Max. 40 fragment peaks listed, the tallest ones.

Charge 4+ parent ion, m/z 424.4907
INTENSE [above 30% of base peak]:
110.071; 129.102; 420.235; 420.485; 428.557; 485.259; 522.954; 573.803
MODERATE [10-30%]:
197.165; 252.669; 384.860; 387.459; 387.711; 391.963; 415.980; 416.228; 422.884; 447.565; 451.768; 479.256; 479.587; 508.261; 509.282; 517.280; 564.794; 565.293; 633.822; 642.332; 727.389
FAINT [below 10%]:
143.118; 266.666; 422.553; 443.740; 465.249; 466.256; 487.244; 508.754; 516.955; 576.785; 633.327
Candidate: KLGIHEDSTNRRRL (very strong, 99%)
Modifications: none
Source protein: Heat shock protein HSP 90-beta (HSP90AB1, P08238)
Position in protein: 438-451
Organism: Homo sapiens
Neutral mass: 1693.934 Da
Identified fragments: 451.768 y7++; 509.282 y8++; 573.803 y9++; 642.332 y10++; 428.557 y10+++; 466.256 y11+++; 727.389 y12++; 485.259 y12+++; 522.954 y13+++; 564.794 y9-H2O++; 565.293 y9-NH3++; 633.327 y10-H2O++; 633.822 y10-NH3++; 266.666 b5-NH3++; 420.235 prec-NH3++++; 110.071 H immonium; 420.485 prec-NH3++++ isotope

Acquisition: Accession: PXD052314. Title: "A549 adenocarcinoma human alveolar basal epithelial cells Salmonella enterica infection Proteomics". The study's record names Escherichia coli and Homo sapiens. The sample: strain: A549; material: cells. Enzyme: none (no digestion step). Instrument: Orbitrap Exploris 480; fragmentation: HCD.